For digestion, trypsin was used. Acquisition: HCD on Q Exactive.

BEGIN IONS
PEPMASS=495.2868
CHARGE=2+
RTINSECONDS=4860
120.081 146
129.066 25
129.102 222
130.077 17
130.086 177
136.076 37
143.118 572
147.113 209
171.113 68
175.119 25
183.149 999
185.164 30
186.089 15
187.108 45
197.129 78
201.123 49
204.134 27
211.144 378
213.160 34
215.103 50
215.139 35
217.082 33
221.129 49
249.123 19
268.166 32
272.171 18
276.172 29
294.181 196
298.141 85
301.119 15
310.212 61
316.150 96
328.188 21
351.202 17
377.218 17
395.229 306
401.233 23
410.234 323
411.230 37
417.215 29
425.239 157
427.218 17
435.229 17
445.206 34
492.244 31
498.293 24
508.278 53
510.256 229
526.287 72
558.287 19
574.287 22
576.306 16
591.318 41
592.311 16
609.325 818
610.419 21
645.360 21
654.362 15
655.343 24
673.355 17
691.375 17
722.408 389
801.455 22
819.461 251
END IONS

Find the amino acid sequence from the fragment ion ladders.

From precursor m/z 495.2868 and charge 2+, the neutral mass comes to 988.559 Da.

In the y series, reading runs from the C-terminus and begins at water plus a proton (19.018):
y1 147.113: +128.095 = K
y2 294.181: +147.068 = F
y3 395.229: +101.048 = T
y4 510.256: +115.027 = D
y5 609.325: +99.069 = V
y6 722.408: +113.083 = L/I
y7 819.461: +97.053 = P
From the last y ion to the intact peptide (MH+): 170.11 = a gap that could be A + V, or G + L/I

b ions read from the N-terminal end; the starting point is a proton (1.007):
b2 171.113: +170.106 = a gap that could be A + V, or G + L/I
b3 268.166: +97.053 = P

Result: [170.106 Da]PLVDTFK, incomplete where a mass is shown. L = Leu or Ile.

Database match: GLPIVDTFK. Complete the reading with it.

170.106 = GL (calculated 170.106)
Its calculated mass is 988.559 Da, and the precursor gives 988.559.

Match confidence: 99%
Peak labels:
y1	147.11
y2	294.18
y3	395.23
y4	510.26
y5	609.33
y6	722.41
y7	819.46
y7++	410.23
b2	171.11
b3	268.17
y1-H2O	129.10
y1-NH3	130.09
y2-H2O	276.17
y3-H2O	377.22
y4-H2O	492.24
y5-H2O	591.32
y7-H2O	801.46
y7-H2O++	401.23
a2	143.12
internal LP-CO	183.15
internal IV-CO	185.16
internal VD-CO	187.11
internal LP	211.14
internal IV	213.16
internal VD	215.10
internal DT	217.08
internal TF-CO	221.13
internal TF	249.12
internal VDT-H2O	298.14
internal PIV	310.21
internal VDT	316.15
internal IVD	328.19
internal PIVD	425.24
internal PIVDT	526.29
internal PIVDTF	673.36
immonium F	120.08